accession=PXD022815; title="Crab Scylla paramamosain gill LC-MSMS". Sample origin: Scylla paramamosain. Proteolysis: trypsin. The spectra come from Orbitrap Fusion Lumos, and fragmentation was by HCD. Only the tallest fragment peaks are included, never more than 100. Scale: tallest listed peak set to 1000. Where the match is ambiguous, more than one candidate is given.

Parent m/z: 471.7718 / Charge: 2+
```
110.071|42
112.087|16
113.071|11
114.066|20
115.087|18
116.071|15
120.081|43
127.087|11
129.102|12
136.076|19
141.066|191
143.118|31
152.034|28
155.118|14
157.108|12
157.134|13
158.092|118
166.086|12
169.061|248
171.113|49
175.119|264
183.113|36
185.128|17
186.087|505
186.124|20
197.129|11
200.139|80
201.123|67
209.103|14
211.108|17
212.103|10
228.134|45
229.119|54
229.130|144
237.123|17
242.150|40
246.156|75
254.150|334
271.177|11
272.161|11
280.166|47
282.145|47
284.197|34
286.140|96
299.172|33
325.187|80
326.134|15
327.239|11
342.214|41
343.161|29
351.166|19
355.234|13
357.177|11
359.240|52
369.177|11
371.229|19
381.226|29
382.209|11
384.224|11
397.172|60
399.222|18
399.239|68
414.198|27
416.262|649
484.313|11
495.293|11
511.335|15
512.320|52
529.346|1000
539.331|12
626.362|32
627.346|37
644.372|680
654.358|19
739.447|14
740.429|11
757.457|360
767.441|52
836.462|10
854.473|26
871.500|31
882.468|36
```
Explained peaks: y(1) 175.119 | y(2) 246.156 | y(3) 359.240 | y(4) 416.262 | y(5) 529.346 | y(6) 644.372 | y(7) 757.457 | y(8) 871.500 | b(2) 186.087 | b(3) 299.172 | b(4) 414.198 | y(1)-H2O 157.108 | y(2)-NH3 229.130 | y(3)-NH3 342.214 | y(4)-NH3 399.239 | y(5)-NH3 512.320 | y(6)-H2O 626.362 | y(6)-NH3 627.346 | y(7)-H2O 739.447 | y(7)-NH3 740.429 | y(8)-NH3 854.473 | b(2)-NH3 169.061 | b(3)-NH3 282.145 | b(4)-NH3 397.172 | a(2) 158.092 | a(3) 271.177 | int(IG-CO) 143.118 | int(LA-CO) 157.134 | int(IG) 171.113 | int(LA) 185.128 | int(NL-CO) 200.139 | int(LD-CO) 201.123 | int(NL) 228.134 | int(LD) 229.119 | int(GLA) 242.150 | int(IGL) 284.197 | int(DIG) 286.140 | int(NLD) 343.161 | int(IGLA) 355.234 | int(LDIG) 399.222 | Imm-R-NH3 112.087
Proposed peptides:
1. ANLDIGLAR - 99%
Modified residues: none
Mass error: -0.4 ppm
Backbone bonds with an ion: 8 of 8
Neutral mass: 941.529 Da
Residues whose order the peaks leave open: none